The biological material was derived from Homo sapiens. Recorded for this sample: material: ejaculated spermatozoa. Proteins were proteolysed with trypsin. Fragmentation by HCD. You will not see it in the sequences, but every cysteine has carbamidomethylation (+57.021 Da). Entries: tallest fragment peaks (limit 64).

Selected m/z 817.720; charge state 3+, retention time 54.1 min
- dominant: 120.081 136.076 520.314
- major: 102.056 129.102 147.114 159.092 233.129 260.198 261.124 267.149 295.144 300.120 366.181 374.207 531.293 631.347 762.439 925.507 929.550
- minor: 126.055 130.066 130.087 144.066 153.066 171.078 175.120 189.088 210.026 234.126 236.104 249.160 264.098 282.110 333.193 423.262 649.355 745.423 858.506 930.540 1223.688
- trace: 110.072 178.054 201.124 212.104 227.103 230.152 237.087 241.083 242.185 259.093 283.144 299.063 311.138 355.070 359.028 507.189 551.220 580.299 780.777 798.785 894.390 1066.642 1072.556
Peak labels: 147.114 [y(1) +K]; 260.198 [y(2) +L]; 423.262 [y(3) +Y]; 520.314 [y(4) +P]; 649.355 [y(5) +E]; 762.439 [y(6) +L]; 925.507 [y(7) +Y]; 300.120 [b(2) +(+42.01)-EQ]; 129.102 [y(1)-H2O]; 130.087 [y(1)-NH3]; 242.185 [y(2)-H2O]; 631.347 [y(5)-H2O]; 745.423 [y(6)-NH3]; 282.110 [b(2)-H2O]; 144.066 [a(1)]; 227.103 [int(EP)]; 230.152 [int(TK)]; 233.129 [int(PY-CO)]; 241.083 [int(EE-H2O)]; 259.093 [int(EE)]; 261.124 [int(PY)]; 283.144 [int(FY-CO)]; 311.138 [int(FY)]; 374.207 [int(PYL)]; 102.056 [imm(E)]; 120.081 [imm(F)]; 136.076 [imm(Y)]; 159.092 [imm(W)]
Plausible peptides:
1. (+42.01)-EQWTKYEEENFYLEPYLK - 99%
Modifications: acetylation on the N-terminus
Molecular formula: C116H159N23O36
Theoretical neutral mass: 2450.1318 Da
Backbone bonds with an ion: 8 of 17
Protein match: Cytochrome b-c1 complex subunit 7 (UQCRB, P14927)
Observed mass: 2450.138 Da
Stretches of unproven order: E1-Q2, W3-F11